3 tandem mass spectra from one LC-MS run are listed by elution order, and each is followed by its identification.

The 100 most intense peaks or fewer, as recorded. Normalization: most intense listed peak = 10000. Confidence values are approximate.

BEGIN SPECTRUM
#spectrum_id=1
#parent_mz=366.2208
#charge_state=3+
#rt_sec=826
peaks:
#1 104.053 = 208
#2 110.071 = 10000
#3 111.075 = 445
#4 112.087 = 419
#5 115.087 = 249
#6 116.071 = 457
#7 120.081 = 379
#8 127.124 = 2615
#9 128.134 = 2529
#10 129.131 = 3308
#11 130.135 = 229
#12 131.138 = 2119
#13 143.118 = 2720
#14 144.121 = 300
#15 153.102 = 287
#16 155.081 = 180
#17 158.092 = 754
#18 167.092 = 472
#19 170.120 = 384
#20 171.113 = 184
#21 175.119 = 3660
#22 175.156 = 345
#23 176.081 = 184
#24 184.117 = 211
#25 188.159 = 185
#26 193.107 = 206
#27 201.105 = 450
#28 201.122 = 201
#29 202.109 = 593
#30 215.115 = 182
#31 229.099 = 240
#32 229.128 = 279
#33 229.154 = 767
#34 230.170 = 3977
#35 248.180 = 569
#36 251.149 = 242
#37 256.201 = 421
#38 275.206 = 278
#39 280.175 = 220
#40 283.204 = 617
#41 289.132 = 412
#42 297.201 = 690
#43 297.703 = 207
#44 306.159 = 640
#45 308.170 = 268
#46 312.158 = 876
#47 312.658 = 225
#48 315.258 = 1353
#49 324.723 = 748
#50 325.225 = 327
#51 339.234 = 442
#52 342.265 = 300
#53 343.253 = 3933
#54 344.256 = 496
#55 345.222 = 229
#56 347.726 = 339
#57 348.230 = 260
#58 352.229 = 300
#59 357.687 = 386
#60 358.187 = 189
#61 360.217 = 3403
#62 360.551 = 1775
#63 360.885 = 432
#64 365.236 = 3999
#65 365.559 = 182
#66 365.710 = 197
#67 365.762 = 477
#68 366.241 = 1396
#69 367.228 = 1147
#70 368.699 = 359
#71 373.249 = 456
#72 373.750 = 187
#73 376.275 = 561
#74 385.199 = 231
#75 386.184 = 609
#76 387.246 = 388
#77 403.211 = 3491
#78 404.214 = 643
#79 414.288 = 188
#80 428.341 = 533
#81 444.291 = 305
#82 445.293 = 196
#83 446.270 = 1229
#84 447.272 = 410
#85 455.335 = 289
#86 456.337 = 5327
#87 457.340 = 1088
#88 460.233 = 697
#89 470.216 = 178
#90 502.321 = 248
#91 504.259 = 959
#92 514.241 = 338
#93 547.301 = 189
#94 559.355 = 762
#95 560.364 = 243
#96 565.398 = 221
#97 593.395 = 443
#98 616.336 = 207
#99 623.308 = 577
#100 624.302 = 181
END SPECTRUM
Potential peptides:
- (tmt)-ILHTPMR	0.99
Protein's organism: Qipengyuania flava; Order not shown by the fragments: none
Interpreted peaks: 175.119 = y1 | 306.159 = y2 | 403.211 = y3 | 202.109 = y3(2+) | 504.259 = y4 | 343.253 = b1 | 456.337 = b2 | 593.395 = b3 | 297.201 = b3(2+) | 347.726 = b4(2+) | 158.092 = y1-NH3 | 289.132 = y2-NH3 | 385.199 = y3-H2O | 386.184 = y3-NH3 | 623.308 = y5-H2O | 312.158 = y5-H2O(2+) | 368.699 = y6-H2O(2+) | 387.246 = b5-H2O(2+) | 315.258 = a1 | 428.341 = a2 | 565.398 = a3 | 360.217 = parent-H2O(3+) | 201.105 = int(PM-CO) | 229.099 = int(PM) | 251.149 = int(LH) | 104.053 = imm M | 110.071 = imm H | 112.087 = imm R-NH3 | 230.170 = cleaved tag | 127.124 = reporter ion | 128.134 = reporter ion | 129.131 = reporter ion | 130.135 = reporter ion | 131.138 = reporter ion | 111.075 = imm H M+1 | 297.703 = b3(2+) M+1 | 312.658 = y5-H2O(2+) M+1 | 344.256 = b1 M+1 | 348.230 = b4(2+) M+1 | 360.551 = parent-H2O(3+) M+1 | 360.885 = parent-H2O(3+) M+2 | 404.214 = y3 M+1 | 457.340 = b2 M+1

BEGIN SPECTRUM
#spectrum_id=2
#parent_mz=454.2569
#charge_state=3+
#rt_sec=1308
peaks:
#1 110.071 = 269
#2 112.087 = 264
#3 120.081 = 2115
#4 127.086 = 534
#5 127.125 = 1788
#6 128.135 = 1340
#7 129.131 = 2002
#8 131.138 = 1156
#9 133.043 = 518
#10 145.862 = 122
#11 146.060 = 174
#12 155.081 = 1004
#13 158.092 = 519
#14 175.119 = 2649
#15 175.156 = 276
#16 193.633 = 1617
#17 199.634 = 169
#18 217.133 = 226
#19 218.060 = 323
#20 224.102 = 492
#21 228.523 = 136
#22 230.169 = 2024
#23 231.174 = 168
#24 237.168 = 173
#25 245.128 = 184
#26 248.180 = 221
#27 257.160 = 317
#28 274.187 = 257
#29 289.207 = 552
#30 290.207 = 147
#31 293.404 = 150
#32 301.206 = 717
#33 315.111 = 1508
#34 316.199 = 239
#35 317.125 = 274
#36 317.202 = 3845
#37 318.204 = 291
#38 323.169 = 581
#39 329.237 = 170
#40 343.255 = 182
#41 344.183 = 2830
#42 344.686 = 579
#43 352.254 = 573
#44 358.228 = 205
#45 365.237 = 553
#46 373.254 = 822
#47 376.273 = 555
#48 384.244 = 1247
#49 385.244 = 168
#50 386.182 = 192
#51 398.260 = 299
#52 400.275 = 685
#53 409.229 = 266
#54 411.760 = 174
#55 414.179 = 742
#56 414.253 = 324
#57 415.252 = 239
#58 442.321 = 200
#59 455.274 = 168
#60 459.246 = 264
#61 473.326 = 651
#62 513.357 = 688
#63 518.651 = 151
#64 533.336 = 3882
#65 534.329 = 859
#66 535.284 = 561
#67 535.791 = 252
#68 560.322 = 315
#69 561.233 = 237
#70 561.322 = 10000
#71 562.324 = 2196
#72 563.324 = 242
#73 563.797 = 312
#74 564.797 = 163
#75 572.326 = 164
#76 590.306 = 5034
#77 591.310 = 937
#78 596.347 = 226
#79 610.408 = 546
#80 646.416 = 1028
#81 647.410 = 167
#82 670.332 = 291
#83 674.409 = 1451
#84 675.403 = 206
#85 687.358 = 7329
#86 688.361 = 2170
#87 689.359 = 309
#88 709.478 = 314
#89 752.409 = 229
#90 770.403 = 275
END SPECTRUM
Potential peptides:
- (tmt)-SPFIPGC(cam)VVR	0.99
Protein's organism: Qipengyuania flava; Order not shown by the fragments: G6-C7
Interpreted peaks: 175.119 = y1 | 274.187 = y2 | 373.254 = y3 | 590.306 = y5 | 687.358 = y6 | 344.183 = y6(2+) | 317.202 = b1 | 414.253 = b2 | 561.322 = b3 | 674.409 = b4 | 158.092 = y1-NH3 | 257.160 = y2-NH3 | 670.332 = y6-NH3 | 289.207 = a1 | 127.086 = int(PG-CO) | 155.081 = int(PG) | 217.133 = int(PF-CO) | 218.060 = int(GC(cam)) | 245.128 = int(PF) | 315.111 = int(PGC(cam)) | 317.125 = int(GC(cam)V) | 414.179 = int(PGC(cam)V) | 112.087 = imm R-NH3 | 120.081 = imm F | 133.043 = imm C(cam) | 230.169 = cleaved tag | 127.125 = reporter ion | 128.135 = reporter ion | 129.131 = reporter ion | 131.138 = reporter ion | 231.174 = cleaved tag M+1 | 290.207 = a1 M+1 | 318.204 = b1 M+1 | 344.686 = y6(2+) M+1 | 562.324 = b3 M+1 | 563.324 = b3 M+2 | 591.310 = y5 M+1 | 688.361 = y6 M+1 | 689.359 = y6 M+2

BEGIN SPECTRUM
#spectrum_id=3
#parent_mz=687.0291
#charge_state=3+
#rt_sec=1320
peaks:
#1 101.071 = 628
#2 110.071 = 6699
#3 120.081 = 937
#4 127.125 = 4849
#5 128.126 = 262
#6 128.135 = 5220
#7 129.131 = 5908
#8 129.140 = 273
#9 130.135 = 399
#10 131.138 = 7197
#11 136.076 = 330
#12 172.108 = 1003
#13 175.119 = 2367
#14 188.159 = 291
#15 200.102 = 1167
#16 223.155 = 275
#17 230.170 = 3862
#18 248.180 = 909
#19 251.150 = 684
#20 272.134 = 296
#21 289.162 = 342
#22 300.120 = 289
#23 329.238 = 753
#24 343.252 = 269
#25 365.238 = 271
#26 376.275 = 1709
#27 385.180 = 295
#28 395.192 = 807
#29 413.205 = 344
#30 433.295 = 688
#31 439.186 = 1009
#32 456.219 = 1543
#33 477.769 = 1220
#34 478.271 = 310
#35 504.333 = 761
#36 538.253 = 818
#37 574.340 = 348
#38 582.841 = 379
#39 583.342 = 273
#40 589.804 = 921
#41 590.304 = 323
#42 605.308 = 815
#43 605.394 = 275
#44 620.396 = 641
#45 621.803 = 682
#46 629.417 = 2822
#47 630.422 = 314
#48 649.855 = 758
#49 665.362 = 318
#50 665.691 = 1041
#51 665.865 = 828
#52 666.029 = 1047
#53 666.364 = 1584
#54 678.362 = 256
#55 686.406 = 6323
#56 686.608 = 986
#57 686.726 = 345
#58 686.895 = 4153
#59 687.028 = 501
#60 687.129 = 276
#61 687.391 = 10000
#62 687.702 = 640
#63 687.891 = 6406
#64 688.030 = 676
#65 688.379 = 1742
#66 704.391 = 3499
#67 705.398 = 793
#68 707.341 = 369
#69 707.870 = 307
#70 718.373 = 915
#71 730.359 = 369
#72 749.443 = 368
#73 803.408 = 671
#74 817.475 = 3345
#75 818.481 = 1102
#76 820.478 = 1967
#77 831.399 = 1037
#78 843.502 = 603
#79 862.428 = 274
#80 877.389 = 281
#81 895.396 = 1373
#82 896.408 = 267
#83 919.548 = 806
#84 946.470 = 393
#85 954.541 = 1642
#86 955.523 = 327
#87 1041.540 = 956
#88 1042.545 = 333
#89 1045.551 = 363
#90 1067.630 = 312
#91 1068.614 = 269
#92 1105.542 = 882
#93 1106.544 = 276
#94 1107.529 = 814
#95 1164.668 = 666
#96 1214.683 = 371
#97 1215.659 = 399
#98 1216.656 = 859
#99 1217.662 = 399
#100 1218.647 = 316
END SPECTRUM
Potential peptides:
- (tmt)-M(ox)EGGSSTPLHLVETISR	0.99
Protein's organism: Qipengyuania flava; Order not shown by the fragments: M1-T7, V12-S16
Interpreted peaks: 175.119 = y1 | 704.391 = y6 | 817.475 = y7 | 954.541 = y8 | 477.769 = y8(2+) | 1067.630 = y9 | 1164.668 = y10 | 582.841 = y10(2+) | 895.396 = b7 | 1105.542 = b9 | 621.803 = b10(2+) | 730.359 = b6-CH4SO | 831.399 = b7-CH4SO | 877.389 = b7-H2O | 1041.540 = b9-CH4SO | 665.691 = parent-CH4SO(3+) | 687.028 = parent(3+) | 110.071 = imm H | 230.170 = cleaved tag | 127.125 = reporter ion | 128.126 = reporter ion | 128.135 = reporter ion | 129.131 = reporter ion | 129.140 = reporter ion | 130.135 = reporter ion | 131.138 = reporter ion | 478.271 = y8(2+) M+1 | 583.342 = y10(2+) M+1 | 666.029 = parent-CH4SO(3+) M+1 | 666.364 = parent-CH4SO(3+) M+2 | 705.398 = y6 M+1 | 818.481 = y7 M+1 | 1042.545 = b9-CH4SO M+1 | 1106.544 = b9 M+1

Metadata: The sample material stems from Qipengyuania flava. Sample details: strain: 21-3; genome: CP032228; material: cells; genotype: wild type; medium: 2216E marine broth in artificial seawater. Digest: trypsin. The fragmentation method was HCD, and the measurements were made on Q Exactive Plus.